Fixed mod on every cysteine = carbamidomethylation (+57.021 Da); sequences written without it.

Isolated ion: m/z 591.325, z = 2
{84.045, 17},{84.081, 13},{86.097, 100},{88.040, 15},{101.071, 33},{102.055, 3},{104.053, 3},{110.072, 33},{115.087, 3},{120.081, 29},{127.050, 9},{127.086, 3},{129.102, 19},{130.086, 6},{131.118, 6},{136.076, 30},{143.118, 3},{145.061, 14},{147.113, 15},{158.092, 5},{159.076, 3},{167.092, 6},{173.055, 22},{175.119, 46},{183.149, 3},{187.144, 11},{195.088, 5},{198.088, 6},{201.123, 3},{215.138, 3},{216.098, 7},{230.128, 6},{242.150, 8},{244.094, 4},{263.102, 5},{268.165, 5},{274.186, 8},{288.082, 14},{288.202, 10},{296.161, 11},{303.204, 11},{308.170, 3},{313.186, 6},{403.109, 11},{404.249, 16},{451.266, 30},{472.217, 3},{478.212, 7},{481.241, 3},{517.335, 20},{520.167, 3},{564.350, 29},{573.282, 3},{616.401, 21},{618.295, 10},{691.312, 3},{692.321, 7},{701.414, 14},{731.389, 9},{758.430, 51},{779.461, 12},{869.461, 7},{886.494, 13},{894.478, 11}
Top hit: (-17.03)-QALQGHLYIR (high, 99%)
PTMs: cyclisation to pyroglutamate on the N-terminus; Molecular formula: C54H84N16O14; Calculated monoisotopic mass: 1180.6353 Da; Matched intensity: 57%; Bond coverage: 7 of 9; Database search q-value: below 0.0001; Order taken from the database: Q1-L3
Fragment matches: {"Imm-L/I": 86.097, "y6+": 758.430, "y1+": 175.119, "Imm-Q": 101.071, "Imm-H": 110.072, "y3+": 451.266, "Imm-Y": 136.076, "y4+": 564.350, "a1+": 84.045, "y5+": 701.414, "y7+": 886.494, "b3+": 296.161, "b6+": 618.295, "y2+": 288.202, "b7+": 731.389, "internal LQ": 242.150, "y7-NH3+": 869.461, "internal ALQ": 313.186, "internal GH-CO": 167.092, "a3+": 268.165, "y1-NH3+": 158.092, "internal GH": 195.088, "b5+": 481.241, "internal GHL": 308.170}

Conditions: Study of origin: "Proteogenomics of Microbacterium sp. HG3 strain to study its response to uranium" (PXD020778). Sample from Microbacterium sp. Conditions of this sample: strain: HG3. Digestion enzyme: trypsin. Instrument used: Q Exactive HF.